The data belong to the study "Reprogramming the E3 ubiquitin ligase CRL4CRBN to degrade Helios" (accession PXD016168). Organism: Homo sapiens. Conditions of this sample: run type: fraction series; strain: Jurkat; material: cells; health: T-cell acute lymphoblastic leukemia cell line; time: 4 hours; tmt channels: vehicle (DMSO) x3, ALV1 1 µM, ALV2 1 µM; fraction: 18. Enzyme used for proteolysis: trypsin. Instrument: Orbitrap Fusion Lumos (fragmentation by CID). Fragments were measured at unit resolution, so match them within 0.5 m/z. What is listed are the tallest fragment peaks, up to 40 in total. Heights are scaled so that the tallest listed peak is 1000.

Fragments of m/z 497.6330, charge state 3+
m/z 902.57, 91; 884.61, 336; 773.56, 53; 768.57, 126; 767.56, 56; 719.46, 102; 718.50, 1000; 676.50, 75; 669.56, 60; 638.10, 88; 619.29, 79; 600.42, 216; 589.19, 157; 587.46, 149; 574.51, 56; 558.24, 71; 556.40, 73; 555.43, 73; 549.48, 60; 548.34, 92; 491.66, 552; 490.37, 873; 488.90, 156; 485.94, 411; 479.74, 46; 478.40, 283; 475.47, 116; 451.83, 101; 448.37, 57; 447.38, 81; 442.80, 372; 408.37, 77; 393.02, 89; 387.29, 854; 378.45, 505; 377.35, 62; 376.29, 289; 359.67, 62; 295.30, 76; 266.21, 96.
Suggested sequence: (tmt)-LLMMPSVNK(tmt) (confidence 0.99)
Calculated monoisotopic mass: 1489.8766 Da
Error: +0.4 ppm
Explained intensity: 65%
Backbone bonds with an ion: 6 of 8
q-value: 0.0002
Fragment annotation:
295.30	y3++
359.67	b4++
376.29	y1
377.35	y1 isotope
378.45	y5-H2O++
387.29	y5++
408.37	b5++
442.80	b6-H2O++
451.83	b6++
490.37	y2
491.66	p-H2O+++
587.46	b3
676.50	y4
718.50	b4
719.46	b4 isotope
773.56	y5
902.57	b6